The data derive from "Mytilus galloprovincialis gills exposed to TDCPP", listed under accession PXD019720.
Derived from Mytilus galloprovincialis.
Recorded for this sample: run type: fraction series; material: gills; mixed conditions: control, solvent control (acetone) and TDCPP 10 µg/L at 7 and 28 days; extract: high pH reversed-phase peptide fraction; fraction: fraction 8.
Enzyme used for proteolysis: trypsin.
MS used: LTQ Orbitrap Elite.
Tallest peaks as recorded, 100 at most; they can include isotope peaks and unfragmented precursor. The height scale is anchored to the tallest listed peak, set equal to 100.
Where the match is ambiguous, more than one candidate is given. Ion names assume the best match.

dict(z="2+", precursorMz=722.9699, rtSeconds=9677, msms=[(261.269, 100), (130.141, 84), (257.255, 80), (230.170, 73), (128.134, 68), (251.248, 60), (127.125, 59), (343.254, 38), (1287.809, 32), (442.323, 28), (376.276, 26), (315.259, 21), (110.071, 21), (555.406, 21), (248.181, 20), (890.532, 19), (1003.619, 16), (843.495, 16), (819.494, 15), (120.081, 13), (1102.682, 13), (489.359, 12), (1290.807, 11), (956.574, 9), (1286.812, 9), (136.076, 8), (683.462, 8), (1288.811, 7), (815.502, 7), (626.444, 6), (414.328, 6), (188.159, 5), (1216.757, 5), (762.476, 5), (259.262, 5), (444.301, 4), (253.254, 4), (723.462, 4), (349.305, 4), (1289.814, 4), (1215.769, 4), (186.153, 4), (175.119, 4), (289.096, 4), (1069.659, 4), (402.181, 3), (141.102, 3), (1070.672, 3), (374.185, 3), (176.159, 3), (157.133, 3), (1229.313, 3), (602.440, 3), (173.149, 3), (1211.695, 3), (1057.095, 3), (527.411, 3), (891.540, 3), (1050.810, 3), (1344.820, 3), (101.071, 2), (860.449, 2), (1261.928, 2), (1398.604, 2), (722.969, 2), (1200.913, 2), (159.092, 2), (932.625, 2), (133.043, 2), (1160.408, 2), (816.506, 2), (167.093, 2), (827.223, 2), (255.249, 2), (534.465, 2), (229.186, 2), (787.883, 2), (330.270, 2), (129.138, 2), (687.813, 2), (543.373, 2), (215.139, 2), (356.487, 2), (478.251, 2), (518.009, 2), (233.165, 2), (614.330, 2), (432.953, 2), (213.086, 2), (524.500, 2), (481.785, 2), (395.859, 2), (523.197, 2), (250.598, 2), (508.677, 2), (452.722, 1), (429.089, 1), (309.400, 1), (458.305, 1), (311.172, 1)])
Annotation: y1 +K[+229.1629] at 376.276, y2 +L at 489.359, y3 +L at 602.440, y4 +C[+57.0215] at 762.476, y5 +G at 819.494, y6 +A at 890.532, y7 +I at 1003.619, y8 +V at 1102.682, b1 +[+229.1629]-L at 343.254, b2 +V at 442.323, b3 +I at 555.406, b4 +A at 626.444, b5 +G at 683.462, b6 +C[+57.0215] at 843.495, b7 +L at 956.574, b8 +L at 1069.659, a1 at 315.259, a2 at 414.328, a3 at 527.411, a6 at 815.502, precursor^2 at 722.969, AGC[+57.0215] internal at 289.096, IAGC[+57.0215] internal at 402.181, immonium C(cam) at 133.043, tag ion at 230.170, reporter ion at 127.125, reporter ion at 128.134, reporter ion at 129.138, reporter ion at 130.141, a6+i at 816.506, y6+i at 891.540, b8+i at 1070.672
Proposed peptide: [+229.1629]-LVIAGC[+57.0215]LLK[+229.1629]
Posterior probability: 99%
Molecular formula: C61[13C]8H123N13[15N]2O15S
Precursor error: -0.0 ppm
Explained intensity: 54%
Measured neutral mass: 1443.925 Da